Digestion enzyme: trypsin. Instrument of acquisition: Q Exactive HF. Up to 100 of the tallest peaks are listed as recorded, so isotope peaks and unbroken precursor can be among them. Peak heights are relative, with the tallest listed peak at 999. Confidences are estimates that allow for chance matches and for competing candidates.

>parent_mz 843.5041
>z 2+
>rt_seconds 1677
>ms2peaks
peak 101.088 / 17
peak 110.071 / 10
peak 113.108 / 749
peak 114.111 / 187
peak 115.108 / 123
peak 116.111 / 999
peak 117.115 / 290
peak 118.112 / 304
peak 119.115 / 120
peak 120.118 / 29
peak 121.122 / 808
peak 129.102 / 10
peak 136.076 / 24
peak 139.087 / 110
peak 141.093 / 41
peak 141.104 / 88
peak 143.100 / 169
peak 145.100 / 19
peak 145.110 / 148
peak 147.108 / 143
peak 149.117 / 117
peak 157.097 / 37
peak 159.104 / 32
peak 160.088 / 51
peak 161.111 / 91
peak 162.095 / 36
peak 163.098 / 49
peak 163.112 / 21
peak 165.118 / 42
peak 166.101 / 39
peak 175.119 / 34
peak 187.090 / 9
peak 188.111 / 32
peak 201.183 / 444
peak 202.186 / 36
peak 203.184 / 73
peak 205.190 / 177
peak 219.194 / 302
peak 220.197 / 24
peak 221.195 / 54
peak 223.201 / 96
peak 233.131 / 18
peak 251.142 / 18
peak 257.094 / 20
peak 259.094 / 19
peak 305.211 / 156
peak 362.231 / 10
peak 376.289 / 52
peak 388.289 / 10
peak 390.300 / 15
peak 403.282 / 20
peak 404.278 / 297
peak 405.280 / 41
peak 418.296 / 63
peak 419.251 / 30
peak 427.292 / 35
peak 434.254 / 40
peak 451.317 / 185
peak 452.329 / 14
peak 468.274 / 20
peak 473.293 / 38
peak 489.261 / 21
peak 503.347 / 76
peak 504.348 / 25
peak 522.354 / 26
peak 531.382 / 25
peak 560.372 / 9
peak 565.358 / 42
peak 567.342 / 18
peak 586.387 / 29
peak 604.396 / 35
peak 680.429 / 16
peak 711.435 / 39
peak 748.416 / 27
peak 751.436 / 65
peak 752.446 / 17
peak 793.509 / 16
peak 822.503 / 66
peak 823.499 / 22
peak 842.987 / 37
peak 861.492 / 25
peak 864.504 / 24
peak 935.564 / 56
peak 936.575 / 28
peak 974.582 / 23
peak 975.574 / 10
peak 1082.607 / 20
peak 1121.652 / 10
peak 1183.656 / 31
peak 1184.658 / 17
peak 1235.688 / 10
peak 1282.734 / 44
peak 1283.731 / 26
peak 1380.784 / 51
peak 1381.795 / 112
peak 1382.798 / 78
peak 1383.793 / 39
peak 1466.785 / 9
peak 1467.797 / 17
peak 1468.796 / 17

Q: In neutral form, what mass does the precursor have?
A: By the relation M = (m/z − 1.00728) × 2, M is 1684.994 Da.

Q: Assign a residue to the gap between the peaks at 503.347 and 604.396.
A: They sit 101.049 apart, and that matches threonine (T) (residue mass 101.048).

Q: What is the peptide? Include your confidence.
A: [iTRAQ8plex]-VVTFALGENK[iTRAQ8plex] - 99%

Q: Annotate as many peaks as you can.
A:
- y1, 451.32
- y2, 565.36
- y5, 864.50
- y6++, 468.27
- y7, 1082.61
- y8, 1183.66
- y9, 1282.73
- b1, 404.28
- b2, 503.35
- b3, 604.40
- b5, 822.50
- b8, 1121.65
- b9, 1235.69
- b3-H2O, 586.39
- b7-H2O, 974.58
- a1, 376.29
- intact tag, 305.21
- reporter ion, 113.11
- reporter ion, 114.11
- reporter ion, 115.11
- reporter ion, 116.11
- reporter ion, 117.12
- reporter ion, 118.11
- reporter ion, 119.12
- reporter ion, 120.12
- reporter ion, 121.12
- b1 13C, 405.28
- b2 13C, 504.35
- b5 13C, 823.50
- y8 13C, 1184.66
- y9 13C, 1283.73

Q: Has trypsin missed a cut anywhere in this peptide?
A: None.

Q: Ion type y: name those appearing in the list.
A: y1, y2, y5, y6, y7, y8 and y9.

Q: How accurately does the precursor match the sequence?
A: Calculated m/z 843.5059 implies an error of -2.2 ppm.

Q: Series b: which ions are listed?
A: b1, b2, b3, b5, b8 and b9.